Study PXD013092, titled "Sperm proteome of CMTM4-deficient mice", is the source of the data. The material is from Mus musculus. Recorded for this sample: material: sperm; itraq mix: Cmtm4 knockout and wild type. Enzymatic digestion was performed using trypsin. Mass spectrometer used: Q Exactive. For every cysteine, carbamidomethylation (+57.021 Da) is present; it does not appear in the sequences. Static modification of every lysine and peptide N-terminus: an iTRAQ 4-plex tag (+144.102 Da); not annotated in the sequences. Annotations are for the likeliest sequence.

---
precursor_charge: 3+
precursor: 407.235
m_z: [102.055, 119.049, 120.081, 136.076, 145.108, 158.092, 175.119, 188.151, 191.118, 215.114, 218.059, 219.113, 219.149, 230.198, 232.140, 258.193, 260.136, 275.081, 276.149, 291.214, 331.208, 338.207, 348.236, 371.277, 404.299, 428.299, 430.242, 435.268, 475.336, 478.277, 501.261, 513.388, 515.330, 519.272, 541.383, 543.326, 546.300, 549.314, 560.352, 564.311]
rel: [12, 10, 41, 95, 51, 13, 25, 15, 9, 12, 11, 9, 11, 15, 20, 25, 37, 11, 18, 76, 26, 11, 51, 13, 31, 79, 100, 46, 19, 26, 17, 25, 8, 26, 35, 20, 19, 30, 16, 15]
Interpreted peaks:
  175.119 y1
  232.140 y2
  331.208 y3
  478.277 y4
  549.314 y5
  258.193 b1
  430.242 b3
  543.326 b4
  158.092 y1-NH3
  215.114 y2-NH3
  230.198 a1
  515.330 a4
  120.081 Imm-F
  145.108 cleaved tag
Possible identities:
  IGDLQAFVGR (0.99)
PTMs: only the fixed ones
Formula: C52[13C]3H90N15[15N]O15
From protein: Amino acid transporter heavy chain SLC3A2 (Slc3a2, P10852)
Taxon: Mus musculus
Observed mass: 1218.683 Da
Residues whose order the peaks leave open: G2-D3